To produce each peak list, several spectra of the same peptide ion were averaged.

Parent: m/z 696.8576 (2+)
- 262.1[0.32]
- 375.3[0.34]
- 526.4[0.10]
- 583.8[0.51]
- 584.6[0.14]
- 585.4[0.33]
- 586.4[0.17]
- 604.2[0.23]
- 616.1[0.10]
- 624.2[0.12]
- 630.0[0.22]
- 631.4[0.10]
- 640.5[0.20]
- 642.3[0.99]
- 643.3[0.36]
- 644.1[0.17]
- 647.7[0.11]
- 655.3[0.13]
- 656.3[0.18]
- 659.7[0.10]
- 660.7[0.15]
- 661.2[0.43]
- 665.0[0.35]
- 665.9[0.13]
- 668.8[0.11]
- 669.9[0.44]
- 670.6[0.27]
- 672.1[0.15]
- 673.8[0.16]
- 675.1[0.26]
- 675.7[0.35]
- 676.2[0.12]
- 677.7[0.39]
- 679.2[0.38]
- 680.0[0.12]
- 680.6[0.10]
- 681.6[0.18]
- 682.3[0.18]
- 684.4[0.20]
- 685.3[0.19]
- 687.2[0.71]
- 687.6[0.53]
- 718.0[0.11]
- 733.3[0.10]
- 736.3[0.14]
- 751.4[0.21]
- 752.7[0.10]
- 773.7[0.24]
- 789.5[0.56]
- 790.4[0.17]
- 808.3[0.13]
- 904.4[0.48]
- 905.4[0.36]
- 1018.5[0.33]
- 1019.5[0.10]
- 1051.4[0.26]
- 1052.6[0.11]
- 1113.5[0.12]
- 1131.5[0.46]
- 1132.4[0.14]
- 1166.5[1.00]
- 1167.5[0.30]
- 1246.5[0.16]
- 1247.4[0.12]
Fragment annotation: [(262.1, "y_2"), (375.3, "y_3"), (526.4, "y_9^2"), (583.8, "y_10^2"), (585.4, "y_5"), (586.4, "y_5+i"), (604.2, "b_5"), (640.5, "y_11^2"), (642.3, "y_6"), (643.3, "y_6+i"), (687.6, "precursor-H2O^2"), (733.3, "b_6-H2O"), (751.4, "b_6"), (789.5, "y_7"), (790.4, "y_7+i"), (808.3, "b_7"), (904.4, "y_8"), (1018.5, "b_9"), (1019.5, "b_9+i"), (1051.4, "y_9"), (1052.6, "y_9+i"), (1113.5, "b_10-H2O"), (1131.5, "b_10"), (1132.4, "b_10+i"), (1166.5, "y_10"), (1167.5, "y_10+i"), (1246.5, "b_11"), (1247.4, "b_11+i")]
Best hit: LLDM[Oxidation]DFGPIIDK
Estimated confidence: 99%
Lower-ranked matches: none close
Molecular formula: C63H101N13O20S
Monoisotopic mass: 1391.7007 Da
Matched intensity: 53%
From protein: ATP-dependent rRNA helicase rrp3 (rrp3, Q9P6N8)
Species: Schizosaccharomyces pombe
Order taken from the database: P8-I9

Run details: Sample species: Schizosaccharomyces pombe. Dissociation method: CID. Expect fragment mass errors of up to 0.5 m/z.